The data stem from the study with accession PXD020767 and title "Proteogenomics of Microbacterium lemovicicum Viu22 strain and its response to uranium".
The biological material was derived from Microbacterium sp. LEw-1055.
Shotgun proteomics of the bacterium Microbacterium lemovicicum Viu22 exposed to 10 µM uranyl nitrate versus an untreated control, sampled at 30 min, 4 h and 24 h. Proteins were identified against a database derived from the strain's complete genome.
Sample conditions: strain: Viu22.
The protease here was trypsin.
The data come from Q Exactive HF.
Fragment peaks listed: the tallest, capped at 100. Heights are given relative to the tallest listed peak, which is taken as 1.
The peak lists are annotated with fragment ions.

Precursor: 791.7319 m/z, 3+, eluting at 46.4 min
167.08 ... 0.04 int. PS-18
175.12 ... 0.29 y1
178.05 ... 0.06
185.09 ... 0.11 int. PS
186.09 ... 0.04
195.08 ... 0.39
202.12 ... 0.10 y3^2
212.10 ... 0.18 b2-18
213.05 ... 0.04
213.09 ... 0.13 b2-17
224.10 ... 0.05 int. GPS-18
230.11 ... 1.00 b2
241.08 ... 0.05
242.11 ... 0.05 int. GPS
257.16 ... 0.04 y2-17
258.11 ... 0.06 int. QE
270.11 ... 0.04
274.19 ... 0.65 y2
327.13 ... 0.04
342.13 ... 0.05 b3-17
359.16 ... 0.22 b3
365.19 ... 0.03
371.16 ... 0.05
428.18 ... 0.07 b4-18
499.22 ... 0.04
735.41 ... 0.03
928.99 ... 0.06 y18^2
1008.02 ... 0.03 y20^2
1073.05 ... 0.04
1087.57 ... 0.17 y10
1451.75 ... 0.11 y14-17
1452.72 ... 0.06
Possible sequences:
* TQESAGPSFPGARPQVTSTAEVR - fairly high
PTMs: none
Chemical formula: C100H161N31O36
Backbone bonds with an ion: 7 of 22
Observed mass: 2372.174 Da
Residues the ladder does not order: T1-Q2, S4-A5, G6-R13, P14-A20